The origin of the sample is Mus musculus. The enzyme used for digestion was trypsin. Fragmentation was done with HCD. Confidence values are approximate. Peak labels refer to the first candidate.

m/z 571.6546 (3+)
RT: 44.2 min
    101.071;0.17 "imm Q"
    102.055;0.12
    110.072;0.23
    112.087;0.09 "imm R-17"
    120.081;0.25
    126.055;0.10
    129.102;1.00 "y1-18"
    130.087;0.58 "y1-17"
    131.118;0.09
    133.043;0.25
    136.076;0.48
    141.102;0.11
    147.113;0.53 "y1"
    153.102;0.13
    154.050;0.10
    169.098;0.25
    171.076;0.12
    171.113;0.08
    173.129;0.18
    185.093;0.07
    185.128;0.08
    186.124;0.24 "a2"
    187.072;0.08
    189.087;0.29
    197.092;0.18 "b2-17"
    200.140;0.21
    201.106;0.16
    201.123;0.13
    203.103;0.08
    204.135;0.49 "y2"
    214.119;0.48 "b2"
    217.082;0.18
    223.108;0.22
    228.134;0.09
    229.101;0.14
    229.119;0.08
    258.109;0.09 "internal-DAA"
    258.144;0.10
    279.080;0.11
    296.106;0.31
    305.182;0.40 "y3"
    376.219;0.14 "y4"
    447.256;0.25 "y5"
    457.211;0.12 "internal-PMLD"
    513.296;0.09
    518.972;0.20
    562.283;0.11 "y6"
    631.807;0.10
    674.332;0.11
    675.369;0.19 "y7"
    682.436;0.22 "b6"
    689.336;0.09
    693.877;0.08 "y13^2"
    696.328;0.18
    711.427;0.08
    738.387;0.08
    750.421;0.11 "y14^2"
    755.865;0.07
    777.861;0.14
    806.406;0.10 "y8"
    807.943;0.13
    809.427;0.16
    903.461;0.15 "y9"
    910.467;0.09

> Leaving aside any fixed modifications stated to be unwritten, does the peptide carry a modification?
No modification to report.

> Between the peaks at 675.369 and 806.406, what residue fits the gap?
Difference 131.037, in line with methionine (M) (residue mass 131.040).

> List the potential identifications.
VNIARKQPMLDAATGK
Estimated confidence: 99%

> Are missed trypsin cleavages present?
The enzyme failed to cut after R5 and K6, giving a count of 2.

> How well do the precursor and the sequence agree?
theoretical_mz=571.6541; error=+1.0 ppm.

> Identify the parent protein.
Negative elongation factor E (Nelfe, P19426), residues 331 to 346.